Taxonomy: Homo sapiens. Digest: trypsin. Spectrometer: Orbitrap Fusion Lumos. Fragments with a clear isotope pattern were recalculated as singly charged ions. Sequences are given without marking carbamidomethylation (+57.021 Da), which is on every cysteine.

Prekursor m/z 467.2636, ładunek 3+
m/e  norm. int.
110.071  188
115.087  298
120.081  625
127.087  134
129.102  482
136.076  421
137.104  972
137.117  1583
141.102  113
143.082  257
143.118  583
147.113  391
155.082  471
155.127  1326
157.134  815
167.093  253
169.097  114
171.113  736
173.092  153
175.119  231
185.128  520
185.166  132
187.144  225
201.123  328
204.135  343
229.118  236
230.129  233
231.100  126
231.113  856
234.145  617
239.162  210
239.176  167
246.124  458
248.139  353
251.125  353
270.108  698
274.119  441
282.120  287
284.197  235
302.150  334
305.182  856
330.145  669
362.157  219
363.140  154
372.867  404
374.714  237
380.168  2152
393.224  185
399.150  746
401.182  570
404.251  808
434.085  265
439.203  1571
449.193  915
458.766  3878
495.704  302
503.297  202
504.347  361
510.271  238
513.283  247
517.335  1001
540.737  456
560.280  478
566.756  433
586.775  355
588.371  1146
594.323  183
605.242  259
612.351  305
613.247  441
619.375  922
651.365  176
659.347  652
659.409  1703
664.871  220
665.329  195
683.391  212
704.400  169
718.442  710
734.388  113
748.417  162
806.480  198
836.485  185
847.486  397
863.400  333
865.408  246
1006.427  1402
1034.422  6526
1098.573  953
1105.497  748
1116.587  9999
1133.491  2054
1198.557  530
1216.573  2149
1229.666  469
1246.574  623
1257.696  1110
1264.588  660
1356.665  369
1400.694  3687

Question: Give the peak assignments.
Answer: 155.127: y(1) +K[Label:13C(6)15N(2)], 504.347: y(4) +NK[Label:13C(6)15N(2)]V, 619.375: y(5) +D, 718.442: y(6) +V, 847.486: y(7) +E, 510.271: y(9)^2 +GD, 1116.587: y(10) +P, 372.867: y(10)^3, 1229.666: y(11) +L, 171.113: b(2) +LG, 284.197: b(3) +L, 137.117: y(1)-H2O, 187.144: y(3)-NH3^2, 1098.573: y(10)-H2O, 143.118: a(2), 270.108: internal-PGD, 399.150: internal-PGDE, 613.247: internal-PGDEVD

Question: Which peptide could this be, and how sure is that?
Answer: LGLPGDEVDNK[Label:13C(6)15N(2)]VK[Label:13C(6)15N(2)], probability 99%